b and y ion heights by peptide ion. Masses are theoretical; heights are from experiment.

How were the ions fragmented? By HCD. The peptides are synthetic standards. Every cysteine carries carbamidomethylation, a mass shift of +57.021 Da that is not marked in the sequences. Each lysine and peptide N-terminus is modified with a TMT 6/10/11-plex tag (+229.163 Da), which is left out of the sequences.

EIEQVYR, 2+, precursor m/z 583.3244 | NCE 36
(991.530,21%)(b6)  (828.466,62%)(b5)  (807.436,35%)(y6)  (729.398,100%)(b4)
(694.352,11%)(y5)  (601.339,51%)(b3)  (565.309,28%)(y4)  (472.297,24%)(b2)
(437.251,4%)(y3)  (359.213,32%)(b1)  (338.182,8%)(y2)  (175.119,75%)(y1)

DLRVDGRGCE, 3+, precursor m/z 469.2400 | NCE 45
(885.499,1%)(b6)  (792.331,8%)(y7)  (693.262,15%)(y6)  (578.235,33%)(y5)
(549.815,3%)(b8^2)  (531.261,18%)(y9^2)  (474.719,2%)(y8^2)  (458.281,13%)(b2)
(443.253,5%)(b6^2)  (414.742,31%)(b5^2)  (365.113,2%)(y3)  (345.197,100%)(b1)
(308.091,7%)(y2)  (307.695,19%)(b3^2)  (148.060,10%)(y1)

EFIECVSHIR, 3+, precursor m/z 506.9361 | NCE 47
(908.439,1%)(b5)  (900.436,2%)(y7)  (771.393,6%)(y6)  (748.408,16%)(b4)
(619.365,30%)(b3)  (611.362,12%)(y5)  (512.294,36%)(y4)  (506.281,97%)(b2)
(425.262,11%)(y3)  (359.213,100%)(b1)  (288.203,16%)(y2)  (256.651,3%)(y4^2)
(213.135,8%)(y3^2)  (175.119,32%)(y1)